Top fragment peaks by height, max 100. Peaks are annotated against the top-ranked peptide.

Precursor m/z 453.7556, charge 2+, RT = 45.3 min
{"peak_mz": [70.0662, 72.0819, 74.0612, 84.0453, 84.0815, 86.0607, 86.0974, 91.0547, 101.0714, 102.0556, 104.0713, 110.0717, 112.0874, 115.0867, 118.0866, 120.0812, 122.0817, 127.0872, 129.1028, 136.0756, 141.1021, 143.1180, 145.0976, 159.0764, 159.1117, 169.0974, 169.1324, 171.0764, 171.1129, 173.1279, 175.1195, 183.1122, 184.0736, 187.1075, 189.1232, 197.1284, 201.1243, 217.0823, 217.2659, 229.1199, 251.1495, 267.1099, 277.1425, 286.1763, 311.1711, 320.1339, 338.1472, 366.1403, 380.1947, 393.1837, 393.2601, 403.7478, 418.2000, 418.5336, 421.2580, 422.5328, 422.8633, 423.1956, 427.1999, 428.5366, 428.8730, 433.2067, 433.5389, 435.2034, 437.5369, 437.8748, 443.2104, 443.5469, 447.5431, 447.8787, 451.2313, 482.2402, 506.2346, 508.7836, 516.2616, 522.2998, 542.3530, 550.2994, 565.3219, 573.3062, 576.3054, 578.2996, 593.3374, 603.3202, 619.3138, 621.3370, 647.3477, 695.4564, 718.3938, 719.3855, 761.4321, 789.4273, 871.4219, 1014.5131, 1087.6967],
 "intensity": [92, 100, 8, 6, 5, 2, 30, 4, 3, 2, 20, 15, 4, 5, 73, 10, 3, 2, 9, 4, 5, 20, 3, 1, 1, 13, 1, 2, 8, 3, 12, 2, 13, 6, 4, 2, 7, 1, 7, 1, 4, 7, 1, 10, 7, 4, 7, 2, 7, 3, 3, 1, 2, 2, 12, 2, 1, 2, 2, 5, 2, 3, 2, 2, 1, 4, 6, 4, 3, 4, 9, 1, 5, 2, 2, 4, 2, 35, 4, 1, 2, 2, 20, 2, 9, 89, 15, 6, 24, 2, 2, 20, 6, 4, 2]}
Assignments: imm P = 70.0662 | imm V = 72.0819 | imm E-H2O = 84.0453 | imm L/I = 86.0974 | imm E = 102.0556 | imm H = 110.0717 | y1 = 118.0866 | AP-CO internal = 141.1021 | a2 = 143.1180 | AP internal = 169.0974 | b2 = 171.1129 | y2 = 189.1232 | IH internal = 251.1495 | HE internal = 267.1099 | y3 = 286.1763 | b6++ = 311.1711 | HEA-H2O internal = 320.1339 | HEA internal = 338.1472 | IHE internal = 380.1947 | a4 = 393.2601 | b4 = 421.2580 | IHEA internal = 451.2313 | b5 = 550.2994 | a6 = 593.3374 | b6-H2O = 603.3202 | b6 = 621.3370 | b7 = 718.3938 | a8 = 761.4321 | b8 = 789.4273
Peptide candidates:
1. AVIHEAPAV, fairly high
PTMs: none | Chemical formula: C41H67N11O12 | Mass error: -0.5 ppm | Bonds covered: 6 of 8 | Protein: NF-kappa-B inhibitor epsilon (NFKBIE, O00221) | Residues: 266-274 | Neutral mass: 905.497 Da

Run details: Taxonomy: Homo sapiens. Recorded for this sample: extract: MHC class I immunoprecipitated peptides. Data were acquired on peptides that had not been treated with a protease. These spectra were measured on orbitrap.